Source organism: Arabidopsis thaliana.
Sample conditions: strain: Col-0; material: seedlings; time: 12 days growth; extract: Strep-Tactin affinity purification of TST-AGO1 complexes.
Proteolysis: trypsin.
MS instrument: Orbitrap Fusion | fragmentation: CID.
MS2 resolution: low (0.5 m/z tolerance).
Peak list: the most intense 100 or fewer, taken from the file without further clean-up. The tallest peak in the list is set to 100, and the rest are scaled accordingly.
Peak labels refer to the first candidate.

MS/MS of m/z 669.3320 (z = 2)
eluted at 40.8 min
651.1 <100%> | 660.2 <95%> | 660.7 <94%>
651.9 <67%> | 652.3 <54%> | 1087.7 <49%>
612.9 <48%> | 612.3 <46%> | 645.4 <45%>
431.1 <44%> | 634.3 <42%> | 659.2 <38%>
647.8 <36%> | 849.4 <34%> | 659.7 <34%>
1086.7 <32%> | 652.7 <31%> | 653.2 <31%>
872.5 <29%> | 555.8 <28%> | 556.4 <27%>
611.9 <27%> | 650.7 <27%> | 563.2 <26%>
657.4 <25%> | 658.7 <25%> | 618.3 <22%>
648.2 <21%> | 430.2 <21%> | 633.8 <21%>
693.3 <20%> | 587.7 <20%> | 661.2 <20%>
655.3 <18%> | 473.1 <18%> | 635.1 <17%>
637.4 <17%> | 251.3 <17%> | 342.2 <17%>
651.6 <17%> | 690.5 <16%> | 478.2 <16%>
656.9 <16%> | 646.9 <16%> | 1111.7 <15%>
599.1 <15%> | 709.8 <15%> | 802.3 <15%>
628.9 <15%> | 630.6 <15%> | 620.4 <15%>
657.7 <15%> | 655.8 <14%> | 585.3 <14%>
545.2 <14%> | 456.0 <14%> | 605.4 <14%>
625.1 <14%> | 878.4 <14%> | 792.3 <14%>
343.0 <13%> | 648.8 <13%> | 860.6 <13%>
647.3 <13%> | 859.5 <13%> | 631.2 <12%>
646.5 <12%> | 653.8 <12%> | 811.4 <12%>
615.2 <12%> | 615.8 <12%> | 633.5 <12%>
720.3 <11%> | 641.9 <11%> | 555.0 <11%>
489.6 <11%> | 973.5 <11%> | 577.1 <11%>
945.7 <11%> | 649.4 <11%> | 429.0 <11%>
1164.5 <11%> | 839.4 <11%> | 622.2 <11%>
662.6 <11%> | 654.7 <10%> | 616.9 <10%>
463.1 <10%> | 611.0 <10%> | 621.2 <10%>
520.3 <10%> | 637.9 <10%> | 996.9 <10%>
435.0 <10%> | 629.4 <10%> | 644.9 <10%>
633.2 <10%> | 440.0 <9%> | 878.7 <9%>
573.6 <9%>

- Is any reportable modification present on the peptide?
  Yes, the following: oxidation on M4.

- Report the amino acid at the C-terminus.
  Arginine (R).

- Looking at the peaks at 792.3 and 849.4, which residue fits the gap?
  Between the peaks lies a gap of 57.1, matching glycine (G), for which the residue mass is 57.0.

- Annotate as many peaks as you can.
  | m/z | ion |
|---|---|
| 342.2 | b(3) |
| 612.9 | y(11)^2 |
| 645.4 | y(6) |
| 646.5 | y(6) iso1 |
| 660.2 | precursor-H2O^2 |
| 693.3 | b(6) |
| 792.3 | y(7) |
| 849.4 | y(8) |

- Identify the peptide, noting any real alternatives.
  LVEM[+15.9949]GFGDAQVR
Est. probability: 98%

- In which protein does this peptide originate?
  Ubiquitin-conjugating enzyme E2 27 (UBC27, Q9FI61), residues 161 to 172.

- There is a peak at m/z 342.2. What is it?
  Peak m/z 342.2 -> b(3): the first 3 residues (LVE), charge 1+.

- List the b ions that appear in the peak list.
  b3 and b6.